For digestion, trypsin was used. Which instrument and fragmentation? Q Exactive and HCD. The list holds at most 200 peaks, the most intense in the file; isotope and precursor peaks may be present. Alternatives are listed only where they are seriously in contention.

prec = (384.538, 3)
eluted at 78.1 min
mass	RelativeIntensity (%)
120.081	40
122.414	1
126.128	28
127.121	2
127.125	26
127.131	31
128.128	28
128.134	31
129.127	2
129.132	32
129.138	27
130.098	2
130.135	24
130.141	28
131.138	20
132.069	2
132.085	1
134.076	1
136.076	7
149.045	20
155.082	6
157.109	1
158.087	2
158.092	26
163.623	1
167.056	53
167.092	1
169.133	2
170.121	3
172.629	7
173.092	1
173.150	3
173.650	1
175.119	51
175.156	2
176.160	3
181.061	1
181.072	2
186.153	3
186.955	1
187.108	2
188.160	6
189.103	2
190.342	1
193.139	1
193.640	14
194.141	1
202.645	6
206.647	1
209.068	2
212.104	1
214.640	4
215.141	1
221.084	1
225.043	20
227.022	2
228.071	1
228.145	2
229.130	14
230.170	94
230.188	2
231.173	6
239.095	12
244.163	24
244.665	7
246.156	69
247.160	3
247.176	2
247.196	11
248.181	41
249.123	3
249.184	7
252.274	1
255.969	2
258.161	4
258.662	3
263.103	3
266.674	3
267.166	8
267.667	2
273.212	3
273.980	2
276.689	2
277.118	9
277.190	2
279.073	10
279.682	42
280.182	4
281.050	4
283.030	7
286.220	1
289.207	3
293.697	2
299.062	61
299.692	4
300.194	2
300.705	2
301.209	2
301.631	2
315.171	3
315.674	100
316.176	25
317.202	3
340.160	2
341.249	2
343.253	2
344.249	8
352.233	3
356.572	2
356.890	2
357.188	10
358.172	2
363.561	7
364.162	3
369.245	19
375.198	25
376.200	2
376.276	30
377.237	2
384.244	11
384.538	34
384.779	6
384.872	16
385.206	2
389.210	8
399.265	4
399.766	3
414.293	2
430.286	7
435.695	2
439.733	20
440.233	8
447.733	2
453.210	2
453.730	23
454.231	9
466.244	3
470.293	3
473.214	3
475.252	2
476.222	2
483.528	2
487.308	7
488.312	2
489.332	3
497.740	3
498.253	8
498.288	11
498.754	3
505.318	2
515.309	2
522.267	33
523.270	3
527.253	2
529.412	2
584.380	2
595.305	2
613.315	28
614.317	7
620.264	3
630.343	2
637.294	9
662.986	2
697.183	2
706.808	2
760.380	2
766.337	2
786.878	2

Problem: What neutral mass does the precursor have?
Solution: It is 1150.592 Da, since (m/z − 1.00728) × 3 gives that value.

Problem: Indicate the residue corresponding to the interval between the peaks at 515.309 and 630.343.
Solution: A difference of 115.034 is observed; it matches aspartate (D), residue mass 115.027.

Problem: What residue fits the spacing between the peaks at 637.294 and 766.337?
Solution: The spacing of 129.043 matches glutamate (E), whose residue mass is 129.043.

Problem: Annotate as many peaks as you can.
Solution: Imm-F = 120.081; tag reporter = 126.128; tag reporter = 127.121; tag reporter = 127.125; tag reporter = 127.131; tag reporter = 128.128; tag reporter = 128.134; tag reporter = 129.127; tag reporter = 129.132; tag reporter = 129.138; tag reporter = 130.135; tag reporter = 130.141; tag reporter = 131.138; y(1)-H2O+ = 157.109; y(1)-NH3+ = 158.092; y(1)+ = 175.119; b(1)++ = 193.640; b(1)++ 13C = 194.141; y(2)-H2O+ = 228.145; y(2)-NH3+ = 229.130; cleaved tag = 230.170; cleaved tag 13C = 231.173; y(2)+ = 246.156; y(2)+ 13C = 247.160; int(FE-CO) = 249.123; b(2)++ = 258.161; int(DF) = 263.103; int(FE) = 277.118; b(3)++ = 315.674; b(3)++ 13C = 316.176; y(3)-H2O+ = 357.188; y(3)-NH3+ = 358.172; y(3)+ = 375.198; y(3)+ 13C = 376.200; parent+++ = 384.538; parent+++ 13C = 384.872; parent+++ 13C2 = 385.206; b(4)++ = 389.210; b(5)++ = 453.730; b(5)++ 13C = 454.231; b(2)-NH3+ = 498.288; b(2)+ = 515.309; y(4)+ = 522.267; y(4)+ 13C = 523.270; b(3)-NH3+ = 613.315; b(3)-NH3+ 13C = 614.317; y(5)-NH3+ = 620.264; b(3)+ = 630.343; y(5)+ = 637.294; b(4)-NH3+ = 760.380; y(6)+ = 766.337

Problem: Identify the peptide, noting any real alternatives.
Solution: (+229.16)-REDFEAR 0.99

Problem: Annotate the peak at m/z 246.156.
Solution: That's y(2)+ at m/z 246.156, in other words the last 2 residues (AR), charge 1+.

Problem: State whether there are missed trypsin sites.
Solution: The peptide has 1, after R1.